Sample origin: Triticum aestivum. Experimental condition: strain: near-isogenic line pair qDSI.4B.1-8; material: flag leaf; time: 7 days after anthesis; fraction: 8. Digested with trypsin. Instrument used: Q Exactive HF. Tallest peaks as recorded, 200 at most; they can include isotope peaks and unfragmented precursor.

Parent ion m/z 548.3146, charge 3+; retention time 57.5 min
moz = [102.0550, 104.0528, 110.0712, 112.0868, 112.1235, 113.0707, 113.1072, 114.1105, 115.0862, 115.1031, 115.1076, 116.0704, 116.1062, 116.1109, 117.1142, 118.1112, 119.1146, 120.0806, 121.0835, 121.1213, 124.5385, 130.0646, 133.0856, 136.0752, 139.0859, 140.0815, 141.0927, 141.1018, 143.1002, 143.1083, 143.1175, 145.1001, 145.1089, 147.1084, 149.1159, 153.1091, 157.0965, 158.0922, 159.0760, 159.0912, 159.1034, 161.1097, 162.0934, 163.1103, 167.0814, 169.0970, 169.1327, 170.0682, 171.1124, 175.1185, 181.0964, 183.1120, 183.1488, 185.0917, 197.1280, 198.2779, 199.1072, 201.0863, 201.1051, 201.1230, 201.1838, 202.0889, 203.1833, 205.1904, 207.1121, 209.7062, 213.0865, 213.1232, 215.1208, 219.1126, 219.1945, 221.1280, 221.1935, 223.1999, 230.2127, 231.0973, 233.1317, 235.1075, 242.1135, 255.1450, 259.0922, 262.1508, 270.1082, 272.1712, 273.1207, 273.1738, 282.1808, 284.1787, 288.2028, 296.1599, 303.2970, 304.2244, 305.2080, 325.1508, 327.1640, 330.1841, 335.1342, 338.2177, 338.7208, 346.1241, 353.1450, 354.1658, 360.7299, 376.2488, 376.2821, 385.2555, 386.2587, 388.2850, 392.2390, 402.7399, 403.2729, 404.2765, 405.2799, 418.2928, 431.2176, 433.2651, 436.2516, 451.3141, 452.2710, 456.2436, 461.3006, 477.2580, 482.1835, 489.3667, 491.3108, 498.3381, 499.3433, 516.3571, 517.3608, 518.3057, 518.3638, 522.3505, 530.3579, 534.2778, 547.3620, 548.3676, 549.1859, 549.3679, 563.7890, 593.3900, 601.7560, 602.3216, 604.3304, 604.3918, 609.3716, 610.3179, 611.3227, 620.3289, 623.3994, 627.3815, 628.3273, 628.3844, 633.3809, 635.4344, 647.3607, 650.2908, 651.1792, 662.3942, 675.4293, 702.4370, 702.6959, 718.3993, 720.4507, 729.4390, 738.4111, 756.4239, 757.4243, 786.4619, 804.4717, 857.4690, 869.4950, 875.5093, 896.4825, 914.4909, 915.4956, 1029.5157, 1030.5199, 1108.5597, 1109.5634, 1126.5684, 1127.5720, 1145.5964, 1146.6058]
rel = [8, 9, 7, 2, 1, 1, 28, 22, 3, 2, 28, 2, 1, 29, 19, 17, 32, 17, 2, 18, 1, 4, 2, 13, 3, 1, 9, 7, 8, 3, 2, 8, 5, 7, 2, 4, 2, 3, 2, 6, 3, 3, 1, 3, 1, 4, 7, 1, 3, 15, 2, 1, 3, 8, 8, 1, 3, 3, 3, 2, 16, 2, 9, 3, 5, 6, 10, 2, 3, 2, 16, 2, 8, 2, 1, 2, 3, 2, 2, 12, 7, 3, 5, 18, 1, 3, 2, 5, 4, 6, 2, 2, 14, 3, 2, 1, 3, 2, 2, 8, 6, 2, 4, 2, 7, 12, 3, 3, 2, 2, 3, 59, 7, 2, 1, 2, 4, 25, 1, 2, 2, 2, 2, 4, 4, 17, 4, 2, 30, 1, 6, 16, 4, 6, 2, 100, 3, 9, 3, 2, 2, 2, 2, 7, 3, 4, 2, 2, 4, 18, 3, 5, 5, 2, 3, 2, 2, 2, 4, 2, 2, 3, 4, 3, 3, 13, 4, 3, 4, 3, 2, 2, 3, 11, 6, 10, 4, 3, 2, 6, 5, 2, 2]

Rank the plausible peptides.
[iTRAQ8plex]-VLPDGTEEILPR
Match probability: 0.99
Next best: n/a

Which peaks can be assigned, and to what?
175.1185: y1, 272.1712: y2, 385.2555: y3, 498.3381: y4, 627.3815: y5, 756.4239: y6, 857.4690: y7, 914.4909: y8, 1029.5157: y9, 1126.5684: y10, 563.7890: y10 2+, 620.3289: y11 2+, 404.2765: b1, 517.3608: b2, 729.4390: b4, 786.4619: b5, 1145.5964: b8, 158.0922: y1-NH3, 255.1450: y2-NH3, 609.3716: y5-H2O, 738.4111: y6-H2O, 896.4825: y8-H2O, 1108.5597: y10-H2O, 869.4950: b6-H2O, 376.2821: a1, 489.3667: a2, 270.1082: int. PDG, 102.0550: immonium E, 112.0868: immonium R-NH3, 113.1072: reporter, 114.1105: reporter, 115.1031: reporter, 115.1076: reporter, 116.1062: reporter, 116.1109: reporter, 117.1142: reporter, 118.1112: reporter, 119.1146: reporter, 121.1213: reporter, 273.1738: y2 M+1, 386.2587: y3 M+1, 405.2799: b1 M+1, 499.3433: y4 M+1, 518.3638: b2 M+1, 628.3844: y5 M+1, 757.4243: y6 M+1, 915.4956: y8 M+1, 1030.5199: y9 M+1, 1109.5634: y10-H2O M+1, 1127.5720: y10 M+1, 1146.6058: b8 M+1

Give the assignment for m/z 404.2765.
For m/z 404.2765, the assignment is b1: the first residue (V), charge 1+.

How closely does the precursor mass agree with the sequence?
The error is -1.5 ppm, given a calculated m/z of 548.3154.